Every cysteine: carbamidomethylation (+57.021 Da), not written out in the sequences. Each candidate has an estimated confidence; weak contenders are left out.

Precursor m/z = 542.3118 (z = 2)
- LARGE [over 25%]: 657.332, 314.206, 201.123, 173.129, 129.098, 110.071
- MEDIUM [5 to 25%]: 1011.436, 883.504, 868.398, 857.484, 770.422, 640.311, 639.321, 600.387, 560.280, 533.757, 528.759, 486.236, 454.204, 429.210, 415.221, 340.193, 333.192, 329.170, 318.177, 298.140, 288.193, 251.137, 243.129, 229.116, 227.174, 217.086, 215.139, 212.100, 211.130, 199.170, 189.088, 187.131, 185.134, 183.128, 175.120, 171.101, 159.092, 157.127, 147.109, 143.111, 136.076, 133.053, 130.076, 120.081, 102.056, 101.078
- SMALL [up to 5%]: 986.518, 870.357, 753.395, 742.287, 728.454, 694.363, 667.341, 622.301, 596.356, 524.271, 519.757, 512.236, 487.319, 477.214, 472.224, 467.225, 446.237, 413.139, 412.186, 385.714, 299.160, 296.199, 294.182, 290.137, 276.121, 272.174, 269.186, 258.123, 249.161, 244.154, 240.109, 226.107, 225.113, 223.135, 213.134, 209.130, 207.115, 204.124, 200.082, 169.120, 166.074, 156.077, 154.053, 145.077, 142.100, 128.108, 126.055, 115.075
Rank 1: SILLPNQNGK
Conf.: confident
Other possibilities: nothing close
Mods: none
Error: +0.6 ppm
Protein: BPI fold-containing family B member 1 (BPIFB1, Q8TDL5)
Residues: 432-441
Taxon: Homo sapiens
Termini: one end was not made by the enzyme
Peak assignments: 173.129: a2, 201.123: b2, 227.174: int(IL), 296.199: b3-H2O, 314.206: b3, 318.177: y3, 329.170: y6++, 385.714: y7++, 429.210: y4-NH3, 446.237: y4, 454.204: int(PNQN), 560.280: y5, 640.311: y6-NH3, 657.332: y6, 753.395: y7-NH3, 770.422: y7, 883.504: y8

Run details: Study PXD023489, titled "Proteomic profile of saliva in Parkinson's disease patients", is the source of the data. Material from Homo sapiens was analysed. The sample: material: saliva. enzyme=trypsin. Analysis was carried out on Q Exactive.